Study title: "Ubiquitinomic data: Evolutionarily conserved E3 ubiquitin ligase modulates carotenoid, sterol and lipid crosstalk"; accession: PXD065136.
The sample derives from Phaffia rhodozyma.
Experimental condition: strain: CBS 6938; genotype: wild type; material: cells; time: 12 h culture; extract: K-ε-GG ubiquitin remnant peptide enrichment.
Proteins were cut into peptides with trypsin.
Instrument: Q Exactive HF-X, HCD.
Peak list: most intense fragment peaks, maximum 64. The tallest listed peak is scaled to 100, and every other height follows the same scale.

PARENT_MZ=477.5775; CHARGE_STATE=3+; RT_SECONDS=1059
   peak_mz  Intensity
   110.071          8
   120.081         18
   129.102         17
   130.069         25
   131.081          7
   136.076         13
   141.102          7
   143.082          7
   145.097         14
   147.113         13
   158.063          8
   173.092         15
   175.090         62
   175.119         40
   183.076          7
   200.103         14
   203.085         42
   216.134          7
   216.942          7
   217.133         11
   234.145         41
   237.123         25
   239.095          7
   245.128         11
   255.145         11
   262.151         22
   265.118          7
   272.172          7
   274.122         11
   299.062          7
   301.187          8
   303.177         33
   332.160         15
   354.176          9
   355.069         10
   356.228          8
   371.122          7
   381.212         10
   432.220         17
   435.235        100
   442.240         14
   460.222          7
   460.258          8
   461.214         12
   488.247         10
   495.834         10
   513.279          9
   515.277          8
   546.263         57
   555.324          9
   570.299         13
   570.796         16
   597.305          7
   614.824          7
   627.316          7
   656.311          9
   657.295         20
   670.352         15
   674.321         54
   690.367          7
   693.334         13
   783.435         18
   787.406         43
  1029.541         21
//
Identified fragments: a2 at 175.090 | y4 at 546.263 | y5 at 674.321 | y6 at 787.406 | b2 at 203.085 | y1 at 175.119 | y2 at 303.177 | y7 at 1029.541 | y5-NH3 at 657.295 | y3 at 432.220 | y8-NH3^2 at 570.796 | internal AQK(gg) at 442.240 | internal AQ at 200.103 | y8-H2O^2 at 570.299 | b3 at 274.122 | internal AQK(gg)L at 555.324 | y5-H2O at 656.311 | internal AAQK(gg) at 513.279 | internal K(gg)L at 356.228 | y7^2 at 515.277 | y9^2 at 614.824 | internal AA at 143.082
Match: MAAQK(gg)LQNEQR (confidence 0.99)
Elemental formula: C57H99N21O20S; Precursor error: +0.8 ppm; Bonds covered: 9 of 10; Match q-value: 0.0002; Protein match: Cytosolic sorting protein GGA2/TOM1 (A0A0F7SUZ4); Organism: Phaffia rhodozyma; Stretches of unproven order: M1-A2